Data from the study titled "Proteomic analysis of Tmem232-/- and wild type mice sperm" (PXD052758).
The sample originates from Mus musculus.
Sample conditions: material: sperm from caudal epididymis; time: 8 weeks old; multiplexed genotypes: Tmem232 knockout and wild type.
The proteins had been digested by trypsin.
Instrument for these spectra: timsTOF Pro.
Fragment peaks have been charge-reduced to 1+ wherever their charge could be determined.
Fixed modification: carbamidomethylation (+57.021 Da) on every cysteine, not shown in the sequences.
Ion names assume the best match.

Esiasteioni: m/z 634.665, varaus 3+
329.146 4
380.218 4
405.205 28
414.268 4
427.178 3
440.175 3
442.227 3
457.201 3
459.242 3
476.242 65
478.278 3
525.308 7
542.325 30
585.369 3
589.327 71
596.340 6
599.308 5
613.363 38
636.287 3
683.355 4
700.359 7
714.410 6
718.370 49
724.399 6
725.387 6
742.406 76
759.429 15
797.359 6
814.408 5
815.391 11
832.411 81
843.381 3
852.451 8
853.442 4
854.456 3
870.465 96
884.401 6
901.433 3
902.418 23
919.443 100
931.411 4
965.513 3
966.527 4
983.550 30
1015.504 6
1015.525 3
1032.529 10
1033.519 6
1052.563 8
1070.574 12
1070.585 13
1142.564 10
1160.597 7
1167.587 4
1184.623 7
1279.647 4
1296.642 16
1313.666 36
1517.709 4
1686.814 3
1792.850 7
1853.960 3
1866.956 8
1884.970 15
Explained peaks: 405.205 is y3; 476.242 is y4; 589.327 is y5; 718.370 is y6; 832.411 is y7; 919.443 is y8; 1032.529 is y9; 1160.597 is y10; 414.268 is b4; 542.325 is b5; 613.363 is b6; 742.406 is b7; 870.465 is b8; 983.550 is b9; 1070.585 is b10; 1184.623 is b11; 1313.666 is b12; 700.359 is y6-18; 814.408 is y7-18; 815.391 is y7-17; 901.433 is y8-18; 902.418 is y8-17; 1015.504 is y9-17; 1142.564 is y10-18; 596.340 is b6-17; 724.399 is b7-18; 725.387 is b7-17; 852.451 is b8-18; 853.442 is b8-17; 966.527 is b9-17; 1052.563 is b10-18; 1167.587 is b11-17; 1296.642 is b12-17; 585.369 is a6; 714.410 is a7; 329.146 is int(QAE); 442.227 is int(LQAE); 457.201 is int(QAEQ)
Sequence: KATLQAEQLSNELATER (confident, 99%)
Chemical formula: C79H136N24O30 | Monoisotopic mass: 1900.9854 Da | Share of listed intensity explained: 86% | Organism: Mus musculus